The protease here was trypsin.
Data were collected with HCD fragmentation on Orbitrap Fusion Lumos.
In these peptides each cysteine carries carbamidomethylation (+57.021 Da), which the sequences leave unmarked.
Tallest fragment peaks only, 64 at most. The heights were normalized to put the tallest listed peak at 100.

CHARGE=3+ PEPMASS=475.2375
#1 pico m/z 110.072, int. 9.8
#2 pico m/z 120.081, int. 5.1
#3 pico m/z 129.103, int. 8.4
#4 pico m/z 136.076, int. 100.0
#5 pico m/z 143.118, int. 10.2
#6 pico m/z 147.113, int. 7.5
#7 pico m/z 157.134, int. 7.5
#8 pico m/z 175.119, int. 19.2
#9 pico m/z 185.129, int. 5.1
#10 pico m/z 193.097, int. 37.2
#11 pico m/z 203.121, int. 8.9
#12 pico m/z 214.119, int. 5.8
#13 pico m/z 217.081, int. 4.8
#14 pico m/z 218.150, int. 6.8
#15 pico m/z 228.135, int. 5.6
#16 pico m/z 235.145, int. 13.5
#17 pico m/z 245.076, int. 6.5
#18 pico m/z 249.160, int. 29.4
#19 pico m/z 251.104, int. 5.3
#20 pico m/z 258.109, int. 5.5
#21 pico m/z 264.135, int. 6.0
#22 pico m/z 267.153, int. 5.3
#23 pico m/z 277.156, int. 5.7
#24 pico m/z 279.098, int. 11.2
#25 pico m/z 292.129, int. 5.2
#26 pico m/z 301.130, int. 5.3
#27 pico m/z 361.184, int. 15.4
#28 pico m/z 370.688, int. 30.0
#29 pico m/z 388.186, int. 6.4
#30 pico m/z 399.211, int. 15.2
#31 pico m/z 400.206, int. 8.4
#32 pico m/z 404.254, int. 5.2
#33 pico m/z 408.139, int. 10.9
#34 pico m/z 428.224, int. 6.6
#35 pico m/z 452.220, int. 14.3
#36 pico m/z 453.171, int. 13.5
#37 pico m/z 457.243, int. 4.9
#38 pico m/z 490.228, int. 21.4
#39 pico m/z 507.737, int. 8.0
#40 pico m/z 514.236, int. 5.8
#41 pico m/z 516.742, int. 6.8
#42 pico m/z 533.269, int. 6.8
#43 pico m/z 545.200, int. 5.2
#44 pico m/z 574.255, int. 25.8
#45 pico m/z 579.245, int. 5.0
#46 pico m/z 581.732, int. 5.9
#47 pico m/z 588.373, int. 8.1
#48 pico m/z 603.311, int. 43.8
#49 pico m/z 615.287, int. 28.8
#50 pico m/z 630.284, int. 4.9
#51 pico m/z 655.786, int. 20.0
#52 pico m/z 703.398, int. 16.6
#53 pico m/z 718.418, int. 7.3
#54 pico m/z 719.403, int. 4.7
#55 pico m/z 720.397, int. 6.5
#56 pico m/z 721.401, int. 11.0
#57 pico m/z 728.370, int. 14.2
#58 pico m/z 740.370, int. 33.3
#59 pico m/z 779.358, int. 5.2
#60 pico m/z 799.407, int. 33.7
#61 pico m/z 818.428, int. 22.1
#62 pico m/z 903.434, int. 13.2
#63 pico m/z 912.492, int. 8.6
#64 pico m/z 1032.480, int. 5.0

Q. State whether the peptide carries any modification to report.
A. No, nothing to report.

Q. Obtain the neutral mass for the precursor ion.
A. 1422.691 Da, from (m/z − 1.00728) × 3.

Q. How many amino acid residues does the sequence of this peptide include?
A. Residues: 12.

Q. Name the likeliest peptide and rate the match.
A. GYQYIAITDHSR, probability 99%

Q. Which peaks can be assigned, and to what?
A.
110.072: imm(H)
136.076: imm(Y)
175.119: y1
193.097: a2
399.211: y3
400.206: y7^2
514.236: y4
615.287: y5
728.370: y6
799.407: y7
912.492: y8
Apparently also in the isolation window: IYDEYHLEGER, charge 3, m/z 475.22; its peaks: b2 277.156, y3 361.184, y4 490.228, y5 603.311, y6 740.370, y7 903.434, y8 1032.480